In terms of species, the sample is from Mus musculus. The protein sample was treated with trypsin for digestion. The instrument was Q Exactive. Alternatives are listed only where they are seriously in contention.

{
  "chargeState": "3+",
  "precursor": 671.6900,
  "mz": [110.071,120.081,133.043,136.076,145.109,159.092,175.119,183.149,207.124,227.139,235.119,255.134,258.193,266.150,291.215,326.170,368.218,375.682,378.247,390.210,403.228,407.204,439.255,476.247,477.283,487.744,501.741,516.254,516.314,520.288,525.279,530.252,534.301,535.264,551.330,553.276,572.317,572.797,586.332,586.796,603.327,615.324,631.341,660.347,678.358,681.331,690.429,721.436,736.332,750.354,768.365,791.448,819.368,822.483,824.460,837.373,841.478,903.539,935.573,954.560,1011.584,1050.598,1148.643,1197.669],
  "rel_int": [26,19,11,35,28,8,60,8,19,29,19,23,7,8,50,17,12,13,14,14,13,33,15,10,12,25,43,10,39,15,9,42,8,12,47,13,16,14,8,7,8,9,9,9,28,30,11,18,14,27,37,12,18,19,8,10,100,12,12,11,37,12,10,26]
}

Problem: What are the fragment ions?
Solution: 175.119 y1, 403.228 y3, 516.314 y4, 631.341 y5, 841.478 y7, 954.560 y8, 1011.584 y9, 1148.643 y10, 390.210 b3, 553.276 b4, 681.331 b5, 768.365 b6, 501.741 b8(2+), 530.252 b9(2+), 586.796 b10(2+), 535.264 b4-H2O, 750.354 b6-H2O, 525.279 a4, 207.124 int(PH-CO), 235.119 int(PH), 326.170 int(PID), 439.255 int(IPID), 110.071 immonium H, 136.076 immonium Y, 145.109 cleaved tag

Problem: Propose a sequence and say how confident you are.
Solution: [iTRAQ4plex]-GTSYQSPHGIPIDLLDR, near certain